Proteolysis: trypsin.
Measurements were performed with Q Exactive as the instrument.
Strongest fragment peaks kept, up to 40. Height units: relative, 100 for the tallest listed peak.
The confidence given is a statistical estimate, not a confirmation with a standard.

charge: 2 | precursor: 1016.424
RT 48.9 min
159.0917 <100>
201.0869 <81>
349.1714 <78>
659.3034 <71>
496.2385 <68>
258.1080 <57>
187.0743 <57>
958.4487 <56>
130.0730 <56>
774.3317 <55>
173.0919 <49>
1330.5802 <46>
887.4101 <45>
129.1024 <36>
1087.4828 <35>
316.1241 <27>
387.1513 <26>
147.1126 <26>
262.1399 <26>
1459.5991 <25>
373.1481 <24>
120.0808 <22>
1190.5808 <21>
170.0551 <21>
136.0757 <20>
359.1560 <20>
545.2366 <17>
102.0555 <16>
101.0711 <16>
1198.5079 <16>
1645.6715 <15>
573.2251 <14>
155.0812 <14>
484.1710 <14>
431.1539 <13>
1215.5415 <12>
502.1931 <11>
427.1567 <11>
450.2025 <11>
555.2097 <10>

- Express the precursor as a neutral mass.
  The value is 2030.833 Da, the product of (m/z − 1.00728) and 2.

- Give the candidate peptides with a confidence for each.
  AEGEWEDQEALDYFSDK 99%

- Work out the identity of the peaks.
  101.07 imm Q; 102.06 imm E; 120.08 imm F; 129.10 y1-H2O; 136.08 imm Y; 147.11 y1; 159.09 imm W; 173.09 a2; 201.09 b2; 258.11 b3; 262.14 y2; 349.17 y3; 359.16 a4; 373.15 internal GEW; 387.15 b4; 431.15 internal WED; 496.24 y4; 502.19 internal EGEW; 545.24 a5; 573.23 b5; 659.30 y5; 774.33 y6; 887.41 y7; 958.45 y8; 1087.48 y9; 1215.54 y10; 1330.58 y11

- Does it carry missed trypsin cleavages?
  None.